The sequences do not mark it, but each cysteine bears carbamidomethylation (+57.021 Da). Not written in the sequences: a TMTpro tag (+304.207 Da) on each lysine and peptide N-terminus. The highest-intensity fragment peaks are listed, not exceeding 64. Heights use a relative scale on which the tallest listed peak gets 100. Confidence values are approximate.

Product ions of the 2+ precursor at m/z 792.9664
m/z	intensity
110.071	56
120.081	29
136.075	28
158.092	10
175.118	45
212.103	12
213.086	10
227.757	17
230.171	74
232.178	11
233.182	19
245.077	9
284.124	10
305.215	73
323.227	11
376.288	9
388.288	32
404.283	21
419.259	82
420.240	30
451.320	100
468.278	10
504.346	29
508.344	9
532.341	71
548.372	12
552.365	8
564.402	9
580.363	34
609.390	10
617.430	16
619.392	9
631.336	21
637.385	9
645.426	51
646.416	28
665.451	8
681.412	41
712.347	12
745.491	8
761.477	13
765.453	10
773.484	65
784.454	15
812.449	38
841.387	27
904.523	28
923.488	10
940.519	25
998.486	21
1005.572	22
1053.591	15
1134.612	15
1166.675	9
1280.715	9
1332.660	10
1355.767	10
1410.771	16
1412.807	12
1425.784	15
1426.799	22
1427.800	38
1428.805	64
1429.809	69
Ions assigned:
451.32 → y1 +K
580.36 → y2 +E
681.41 → y3 +T
812.45 → y4 +M
940.52 → y5 +Q
1053.59 → y6 +L
1166.68 → y7 +L
419.26 → b1 +N
532.34 → b2 +L
645.43 → b3 +L
773.48 → b4 +Q
904.52 → b5 +M
1005.57 → b6 +T
1134.61 → b7 +E
923.49 → y5-NH3
504.35 → a2
617.43 → a3
745.49 → a4
784.45 → precursor-NH3^2+
305.22 → intact tag
First choice: NLLQMTEK
Match confidence: 99%
Other possibilities: nothing close
Modifications: only the fixed ones; Mass error: -1.2 ppm; Intensity explained: 45%; Protein: Neurofibromin (NF1, P21359); Position in protein: 1338-1345; Species: Homo sapiens; Precursor neutral mass: 1583.918 Da; Order taken from the database: none

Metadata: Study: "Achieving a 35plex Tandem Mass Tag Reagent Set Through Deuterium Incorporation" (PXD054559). Sample source (organism): Homo sapiens. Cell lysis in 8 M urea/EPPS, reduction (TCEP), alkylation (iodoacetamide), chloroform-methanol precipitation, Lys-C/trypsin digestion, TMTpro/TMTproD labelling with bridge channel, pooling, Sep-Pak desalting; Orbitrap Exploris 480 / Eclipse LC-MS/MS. Conditions of this sample: material: cells. For digestion, trypsin was used. Fragmentation: HCD.